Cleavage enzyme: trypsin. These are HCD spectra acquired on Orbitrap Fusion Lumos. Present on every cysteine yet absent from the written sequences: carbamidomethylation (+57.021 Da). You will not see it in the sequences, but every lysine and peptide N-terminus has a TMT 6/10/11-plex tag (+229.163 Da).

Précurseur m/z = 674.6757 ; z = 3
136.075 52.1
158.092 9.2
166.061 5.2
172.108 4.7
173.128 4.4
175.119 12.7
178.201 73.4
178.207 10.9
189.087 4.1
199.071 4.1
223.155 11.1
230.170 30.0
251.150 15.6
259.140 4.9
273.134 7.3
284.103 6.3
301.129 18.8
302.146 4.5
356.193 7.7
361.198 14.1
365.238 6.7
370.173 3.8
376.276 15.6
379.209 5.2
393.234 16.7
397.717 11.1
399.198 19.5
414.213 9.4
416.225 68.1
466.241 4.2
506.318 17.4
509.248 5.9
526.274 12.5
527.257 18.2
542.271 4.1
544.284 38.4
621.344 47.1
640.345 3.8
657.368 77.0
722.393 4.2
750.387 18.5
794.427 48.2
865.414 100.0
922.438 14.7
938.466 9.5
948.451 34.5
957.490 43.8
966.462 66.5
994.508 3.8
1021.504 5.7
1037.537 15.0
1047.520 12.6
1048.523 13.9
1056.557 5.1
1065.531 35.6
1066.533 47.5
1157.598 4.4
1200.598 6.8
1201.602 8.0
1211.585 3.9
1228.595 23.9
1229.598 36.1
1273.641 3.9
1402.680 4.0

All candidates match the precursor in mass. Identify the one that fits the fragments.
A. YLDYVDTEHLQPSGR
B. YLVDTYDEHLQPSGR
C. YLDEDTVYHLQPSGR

Answer: C
Number of matched b and y ions: 10 for A, 9 for B and 17 for C.

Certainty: 99%
Matched peaks: [(175.12, "y1"), (416.23, "y4"), (544.28, "y5"), (657.37, "y6"), (794.43, "y7"), (397.72, "y7 2+"), (957.49, "y8"), (1056.56, "y9"), (1157.60, "y10"), (393.23, "b1"), (506.32, "b2"), (621.34, "b3"), (750.39, "b4"), (865.41, "b5"), (966.46, "b6"), (1065.53, "b7"), (1228.60, "b8"), (158.09, "y1-NH3"), (302.15, "y3-NH3"), (399.20, "y4-NH3"), (526.27, "y5-H2O"), (527.26, "y5-NH3"), (640.35, "y6-NH3"), (948.45, "b6-H2O"), (1047.52, "b7-H2O"), (365.24, "a1"), (722.39, "a4"), (938.47, "a6"), (1037.54, "a7"), (1200.60, "a8"), (223.16, "int(HL-CO)"), (251.15, "int(HL)"), (273.13, "int(YH-CO)"), (301.13, "int(YH)"), (370.17, "int(QPSG)"), (379.21, "int(HLQ)"), (414.21, "int(YHL)"), (542.27, "int(YHLQ)"), (136.08, "immonium Y"), (230.17, "tag ion"), (1048.52, "b7-H2O M+1"), (1201.60, "a8 M+1"), (1229.60, "b8 M+1")]